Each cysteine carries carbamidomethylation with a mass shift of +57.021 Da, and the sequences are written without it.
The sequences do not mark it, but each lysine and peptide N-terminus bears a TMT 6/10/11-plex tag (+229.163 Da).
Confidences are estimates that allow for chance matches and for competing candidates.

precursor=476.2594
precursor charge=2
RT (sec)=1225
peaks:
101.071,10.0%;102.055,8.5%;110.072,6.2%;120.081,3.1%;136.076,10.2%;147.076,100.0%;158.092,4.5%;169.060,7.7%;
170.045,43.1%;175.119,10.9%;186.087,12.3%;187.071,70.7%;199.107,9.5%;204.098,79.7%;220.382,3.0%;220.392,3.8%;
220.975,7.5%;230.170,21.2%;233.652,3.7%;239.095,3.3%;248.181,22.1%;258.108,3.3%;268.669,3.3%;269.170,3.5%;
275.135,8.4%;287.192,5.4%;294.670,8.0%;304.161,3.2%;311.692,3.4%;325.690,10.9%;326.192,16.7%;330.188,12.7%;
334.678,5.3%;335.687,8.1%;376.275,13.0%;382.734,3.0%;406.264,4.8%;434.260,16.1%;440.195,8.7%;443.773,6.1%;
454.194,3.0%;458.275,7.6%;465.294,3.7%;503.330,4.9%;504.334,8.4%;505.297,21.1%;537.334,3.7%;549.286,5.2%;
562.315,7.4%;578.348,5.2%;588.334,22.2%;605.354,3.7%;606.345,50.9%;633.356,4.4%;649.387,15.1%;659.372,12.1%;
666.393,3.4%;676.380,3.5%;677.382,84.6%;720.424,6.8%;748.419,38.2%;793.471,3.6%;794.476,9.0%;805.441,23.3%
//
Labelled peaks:
ion	m/z
y1	147.076
y2	204.098
y3	275.135
b1	287.192
b2	434.260
b3	505.297
b4	606.345
b5	677.382
b6	748.419
b7	805.441
y2-H2O	186.087
y2-NH3	187.071
y3-NH3	258.108
b4-H2O	588.334
b5-H2O	659.372
a2	406.264
a4	578.348
a5	649.387
a6	720.424
immonium Q	101.071
immonium F	120.081
cleaved tag	230.170
Top hit: GFATAAGQ - 99%
Mods: only the fixed ones; Molecular formula: C39[13C]4H67N10[15N]O13; Calculated mass: 950.5024 Da; Mass error: +1.9 ppm; Explained intensity: 66%; Cleavages seen: 7 of 7; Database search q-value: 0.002; From protein: ABC transporter substrate-binding protein (DQK91_19555, A0A6P1ZEQ2); Position in protein: 310-317; Species: Oceanidesulfovibrio marinus; Stretches of unproven order: none

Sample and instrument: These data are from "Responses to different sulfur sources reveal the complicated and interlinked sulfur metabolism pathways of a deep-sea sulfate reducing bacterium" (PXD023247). The biological material was derived from Oceanidesulfovibrio marinus. Experimental condition: run type: fraction series; strain: CS1; material: cells. Digestion of the proteins employed trypsin. Acquisition details: instrument Q Exactive Plus, fragmentation HCD.